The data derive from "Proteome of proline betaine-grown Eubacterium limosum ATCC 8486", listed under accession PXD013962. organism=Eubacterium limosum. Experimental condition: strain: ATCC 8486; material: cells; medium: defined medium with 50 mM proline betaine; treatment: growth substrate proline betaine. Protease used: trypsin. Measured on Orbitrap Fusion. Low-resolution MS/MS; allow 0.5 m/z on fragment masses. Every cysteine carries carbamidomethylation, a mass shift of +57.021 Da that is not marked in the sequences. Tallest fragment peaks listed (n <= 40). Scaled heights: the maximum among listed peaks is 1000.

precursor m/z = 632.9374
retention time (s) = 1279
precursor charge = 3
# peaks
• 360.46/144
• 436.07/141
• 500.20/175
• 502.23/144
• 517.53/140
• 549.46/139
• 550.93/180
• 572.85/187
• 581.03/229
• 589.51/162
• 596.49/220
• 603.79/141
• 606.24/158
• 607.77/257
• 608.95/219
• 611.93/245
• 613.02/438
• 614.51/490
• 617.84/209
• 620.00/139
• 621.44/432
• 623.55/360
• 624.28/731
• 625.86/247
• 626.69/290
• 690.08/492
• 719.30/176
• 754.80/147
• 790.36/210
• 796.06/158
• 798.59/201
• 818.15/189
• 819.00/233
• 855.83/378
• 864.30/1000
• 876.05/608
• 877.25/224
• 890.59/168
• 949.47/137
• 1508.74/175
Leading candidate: AVMAEETSETEAEEKNE
Reliability: 0.90
Modifications: none | Theoretical neutral mass: 1895.7942 Da | Source protein: histidine kinase (B2M23_00505, A0AAC9W1I8) | Position in protein: 751-767 | Neutral mass: 1895.790 Da
Ion assignments:
- y6²⁺, 360.46
- b5, 502.23
- b11-H2O²⁺, 581.03
- b13²⁺, 690.08
- y6, 719.30
- y14²⁺, 798.59
- y15²⁺, 864.30
- y8, 949.47